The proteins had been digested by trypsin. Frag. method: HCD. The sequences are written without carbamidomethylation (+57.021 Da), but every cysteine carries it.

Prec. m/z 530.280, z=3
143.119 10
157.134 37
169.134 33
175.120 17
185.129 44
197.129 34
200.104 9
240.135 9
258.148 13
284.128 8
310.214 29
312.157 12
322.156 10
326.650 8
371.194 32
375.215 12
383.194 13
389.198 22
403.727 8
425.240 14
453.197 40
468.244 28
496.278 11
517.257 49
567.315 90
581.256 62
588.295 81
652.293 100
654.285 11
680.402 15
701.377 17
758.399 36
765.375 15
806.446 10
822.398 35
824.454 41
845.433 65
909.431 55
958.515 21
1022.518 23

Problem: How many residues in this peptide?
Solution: 15 residues in total.

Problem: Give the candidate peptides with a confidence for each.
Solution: LAADPVLSGLAQMM(ox)R
Confidence: strong, 90%
Next best: LAADPVLSGLAQM(ox)MR (very weak, 10%)

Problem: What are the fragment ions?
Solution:
* 175.120 = y1+
* 322.156 = y2+
* 453.197 = y3+
* 581.256 = y4+
* 652.293 = y5+
* 326.650 = y5++
* 765.375 = y6+
* 383.194 = y6++
* 822.398 = y7+
* 909.431 = y8+
* 1022.518 = y9+
* 185.129 = b2+
* 371.194 = b4+
* 468.244 = b5+
* 567.315 = b6+
* 680.402 = b7+
* 824.454 = b9+
* 389.198 = y3-CH4SO+
* 517.257 = y4-CH4SO+
* 588.295 = y5-CH4SO+
* 701.377 = y6-CH4SO+
* 758.399 = y7-CH4SO+
* 845.433 = y8-CH4SO+
* 958.515 = y9-CH4SO+
* 806.446 = b9-H2O+
* 157.134 = a2+
* 169.134 = int PV-CO
* 197.129 = int PV
* 200.104 = int AQ
* 240.135 = int LSG-H2O
* 258.148 = int LSG
* 284.128 = int ADP
* 310.214 = int PVL
* 312.157 = int DPV
* 425.240 = int DPVL

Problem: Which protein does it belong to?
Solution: Activin receptor type-1-like (ACVRL1, P37023), residues 455 to 469.

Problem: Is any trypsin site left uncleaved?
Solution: No missed sites.

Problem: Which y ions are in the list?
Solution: y1, y2, y3, y4, y5, y6, y7, y8 and y9.